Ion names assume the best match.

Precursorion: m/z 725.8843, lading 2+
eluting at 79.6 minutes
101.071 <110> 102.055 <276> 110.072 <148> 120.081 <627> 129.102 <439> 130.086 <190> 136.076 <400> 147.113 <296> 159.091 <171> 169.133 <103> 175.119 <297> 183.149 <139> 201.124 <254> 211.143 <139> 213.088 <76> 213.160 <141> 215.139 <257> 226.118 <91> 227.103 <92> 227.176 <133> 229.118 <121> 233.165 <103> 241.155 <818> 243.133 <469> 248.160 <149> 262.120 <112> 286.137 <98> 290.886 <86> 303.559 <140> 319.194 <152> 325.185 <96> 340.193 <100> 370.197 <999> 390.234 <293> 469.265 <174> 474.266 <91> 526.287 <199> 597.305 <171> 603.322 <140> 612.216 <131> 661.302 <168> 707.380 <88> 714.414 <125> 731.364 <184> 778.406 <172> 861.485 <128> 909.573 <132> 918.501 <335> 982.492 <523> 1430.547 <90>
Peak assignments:
| m/z | ion |
|---|---|
| 147.113 | y1 |
| 248.160 | y2 |
| 319.194 | y3 |
| 390.234 | y4 |
| 778.406 | y8 |
| 982.492 | y10 |
| 241.155 | b2 |
| 370.197 | b3 |
| 469.265 | b4 |
| 526.287 | b5 |
| 129.102 | y1-H2O |
| 130.086 | y1-NH3 |
| 714.414 | y8-CH4SO |
| 861.485 | y9-CH4SO |
| 918.501 | y10-CH4SO |
| 213.160 | a2 |
| 201.124 | internal-EV-CO |
| 215.139 | internal-LE-CO |
| 229.118 | internal-EV |
| 243.133 | internal-LE |
| 262.120 | internal-GFG |
| 286.137 | internal-EVG |
| 102.055 | Imm-E |
| 120.081 | Imm-F |
First choice: [Formyl]-VLEVGFGM[Oxidation]AIAATK [probable]
PTMs: formylation on the N-terminus and oxidation on M8; Theoretical neutral mass: 1449.7538 Da; Mass error: +0.2 ppm; Explained intensity: 67%; Bond coverage: 9 of 13; From protein: Guanidinoacetate N-methyltransferase (GAMT, Q2TBQ3); Organism: Bos taurus; Observed mass: 1449.754 Da

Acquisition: This sample is of Bos taurus origin. Sample details: strain: German Holstein; material: kidney cortex and medulla; medium: total mixed ration, 15% crude protein. Protease: trypsin. Note that the instrument was Q Exactive HF.